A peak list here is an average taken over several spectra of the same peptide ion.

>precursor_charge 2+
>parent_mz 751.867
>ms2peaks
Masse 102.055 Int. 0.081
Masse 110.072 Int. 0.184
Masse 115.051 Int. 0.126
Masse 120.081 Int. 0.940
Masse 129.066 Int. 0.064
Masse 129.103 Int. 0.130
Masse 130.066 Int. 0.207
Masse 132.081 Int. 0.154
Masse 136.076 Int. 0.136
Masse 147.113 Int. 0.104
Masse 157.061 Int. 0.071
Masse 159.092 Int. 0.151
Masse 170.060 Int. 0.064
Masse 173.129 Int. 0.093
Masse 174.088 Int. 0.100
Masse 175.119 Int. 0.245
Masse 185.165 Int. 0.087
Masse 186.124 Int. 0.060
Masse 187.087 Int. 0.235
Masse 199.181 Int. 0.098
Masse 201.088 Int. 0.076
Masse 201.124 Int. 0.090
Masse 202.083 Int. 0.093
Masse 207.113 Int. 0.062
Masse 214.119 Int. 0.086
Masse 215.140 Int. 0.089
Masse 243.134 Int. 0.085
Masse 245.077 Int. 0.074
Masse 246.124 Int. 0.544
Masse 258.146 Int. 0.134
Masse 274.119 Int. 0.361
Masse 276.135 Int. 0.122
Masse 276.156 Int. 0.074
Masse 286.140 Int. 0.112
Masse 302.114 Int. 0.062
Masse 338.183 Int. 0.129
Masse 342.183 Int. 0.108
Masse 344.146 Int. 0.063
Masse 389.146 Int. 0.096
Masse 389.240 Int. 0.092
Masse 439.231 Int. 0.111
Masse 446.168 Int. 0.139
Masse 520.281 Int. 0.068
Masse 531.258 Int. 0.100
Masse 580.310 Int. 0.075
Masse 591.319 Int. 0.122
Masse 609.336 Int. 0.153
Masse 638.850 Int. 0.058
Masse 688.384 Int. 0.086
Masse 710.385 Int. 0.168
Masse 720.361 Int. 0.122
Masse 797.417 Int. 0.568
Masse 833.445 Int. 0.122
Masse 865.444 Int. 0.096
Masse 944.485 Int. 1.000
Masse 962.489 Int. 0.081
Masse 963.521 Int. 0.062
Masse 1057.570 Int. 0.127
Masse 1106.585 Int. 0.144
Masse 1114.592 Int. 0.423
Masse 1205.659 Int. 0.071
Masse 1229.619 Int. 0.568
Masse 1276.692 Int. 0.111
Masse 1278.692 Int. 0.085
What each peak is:
120.081,immonium F
136.076,immonium Y
159.092,immonium W
175.119,y1
215.140,IT internal
246.124,a2
274.119,b2
286.140,DGL internal
302.114,WD internal
338.183,y2
389.146,b3
439.231,y3
446.168,b4
520.281,y9-H2O^2+
609.336,y5
710.385,y6
797.417,y7
944.485,y8
1057.570,y9
1114.592,y10
1229.619,y11
First choice: SWDGLFSTGITYR (99%)
Modifications: none
Intensity explained: 59%
Bonds covered: 10 of 12
Residues whose order the peaks leave open: S1-W2, G9-I10

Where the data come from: The sample analysed here came from Escherichia coli. Fragmented by HCD.